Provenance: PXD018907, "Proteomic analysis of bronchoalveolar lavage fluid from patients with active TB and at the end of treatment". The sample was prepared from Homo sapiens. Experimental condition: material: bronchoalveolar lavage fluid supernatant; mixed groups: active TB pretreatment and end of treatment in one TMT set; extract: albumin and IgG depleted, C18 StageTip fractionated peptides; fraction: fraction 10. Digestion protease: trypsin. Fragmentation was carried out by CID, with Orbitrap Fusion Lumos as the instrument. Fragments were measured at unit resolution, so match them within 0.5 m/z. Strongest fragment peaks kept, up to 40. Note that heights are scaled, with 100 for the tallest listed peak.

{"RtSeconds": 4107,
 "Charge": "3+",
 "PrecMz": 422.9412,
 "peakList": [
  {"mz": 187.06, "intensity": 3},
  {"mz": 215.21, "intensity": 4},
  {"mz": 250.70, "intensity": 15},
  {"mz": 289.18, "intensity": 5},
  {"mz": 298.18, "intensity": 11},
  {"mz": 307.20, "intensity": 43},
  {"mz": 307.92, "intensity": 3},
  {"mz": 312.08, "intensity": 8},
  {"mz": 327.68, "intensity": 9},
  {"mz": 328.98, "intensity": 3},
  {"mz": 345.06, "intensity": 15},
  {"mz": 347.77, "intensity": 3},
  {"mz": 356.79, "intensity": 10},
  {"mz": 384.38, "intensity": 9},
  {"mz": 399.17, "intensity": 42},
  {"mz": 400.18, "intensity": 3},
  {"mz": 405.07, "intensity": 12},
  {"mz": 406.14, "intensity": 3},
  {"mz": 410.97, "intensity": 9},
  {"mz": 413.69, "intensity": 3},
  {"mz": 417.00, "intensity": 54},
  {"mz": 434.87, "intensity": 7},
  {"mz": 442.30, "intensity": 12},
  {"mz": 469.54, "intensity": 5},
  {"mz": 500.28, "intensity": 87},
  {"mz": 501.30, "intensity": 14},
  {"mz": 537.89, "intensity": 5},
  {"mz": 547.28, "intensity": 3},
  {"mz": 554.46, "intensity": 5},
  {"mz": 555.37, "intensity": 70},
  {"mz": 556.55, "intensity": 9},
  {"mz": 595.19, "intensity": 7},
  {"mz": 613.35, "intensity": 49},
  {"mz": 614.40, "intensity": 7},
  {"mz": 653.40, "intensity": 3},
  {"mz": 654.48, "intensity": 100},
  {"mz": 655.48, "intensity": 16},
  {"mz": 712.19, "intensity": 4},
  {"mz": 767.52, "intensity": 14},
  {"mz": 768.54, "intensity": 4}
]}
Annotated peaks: [(654.48, "b4"), (500.28, "y4"), (555.37, "b3"), (417.00, "p-18^3+"), (613.35, "y5"), (307.20, "y5^2+"), (399.17, "y3"), (655.48, "b4 isotope"), (250.70, "y4^2+"), (501.30, "y4 isotope"), (767.52, "b5"), (442.30, "b2"), (298.18, "y5-18^2+"), (356.79, "y6^2+"), (556.55, "b3 isotope"), (327.68, "b4^2+"), (384.38, "b5^2+"), (312.08, "y2"), (434.87, "b6^2+"), (614.40, "y5 isotope"), (537.89, "b8-18^2+"), (768.54, "b5 isotope"), (400.18, "y3 isotope"), (347.77, "y6-18^2+")]
Shortlist:
1. (+229.16)-VLLVLTSHR - 0.99
Modified residues: a TMT 6/10/11-plex tag on the N-terminus | Formula: C55[13C]4H104N15[15N]O14 | Mass error: -0.4 ppm | Share of listed intensity explained: 87% | Protein match: WD repeat-containing protein 54 (WDR54, Q9H977) | Precursor neutral mass: 1265.802 Da